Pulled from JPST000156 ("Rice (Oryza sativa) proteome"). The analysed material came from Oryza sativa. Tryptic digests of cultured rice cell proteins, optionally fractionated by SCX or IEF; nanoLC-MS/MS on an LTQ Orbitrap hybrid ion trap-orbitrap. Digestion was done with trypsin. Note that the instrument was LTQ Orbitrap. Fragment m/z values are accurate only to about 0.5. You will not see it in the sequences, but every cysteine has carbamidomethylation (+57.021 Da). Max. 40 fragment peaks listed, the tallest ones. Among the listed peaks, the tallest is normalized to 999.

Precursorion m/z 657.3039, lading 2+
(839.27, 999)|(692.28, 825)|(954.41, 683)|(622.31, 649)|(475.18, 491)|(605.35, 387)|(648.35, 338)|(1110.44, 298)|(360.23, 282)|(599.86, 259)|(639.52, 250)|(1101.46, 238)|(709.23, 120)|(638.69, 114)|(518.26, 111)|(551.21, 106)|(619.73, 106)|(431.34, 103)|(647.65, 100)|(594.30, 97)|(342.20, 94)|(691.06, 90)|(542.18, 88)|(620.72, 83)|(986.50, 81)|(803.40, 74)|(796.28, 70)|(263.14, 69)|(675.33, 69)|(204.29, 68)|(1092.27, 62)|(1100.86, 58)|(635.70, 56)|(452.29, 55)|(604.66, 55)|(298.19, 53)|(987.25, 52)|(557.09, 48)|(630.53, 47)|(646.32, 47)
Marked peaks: 839.27: y(8), 692.28: y(7), 954.41: y(9), 622.31: b(5), 475.18: b(4), 605.35: y(6), 648.35: precursor-H2O++, 1110.44: b(10), 360.23: b(3), 599.86: y(11)++, 1101.46: y(10), 709.23: b(6), 518.26: y(5), 551.21: y(10)++, 431.34: y(4), 594.30: a(5), 342.20: b(3)-H2O, 542.18: y(10)-H2O++, 796.28: b(7), 675.33: y(7)-NH3, 204.29: y(2)
Peptide candidates:
- DPFDFSSSNLGK | 99%
Modified residues: none | Calculated mass: 1312.5935 Da | Error: -0.2 ppm | Bond coverage: 9 of 11 | Protein: OSJNBa0083N12.8 protein (Os04g0599900, B9FCA6) | Species: Oryza sativa | Neutral mass: 1312.593 Da | Stretches of unproven order: N9-L10, G11-K12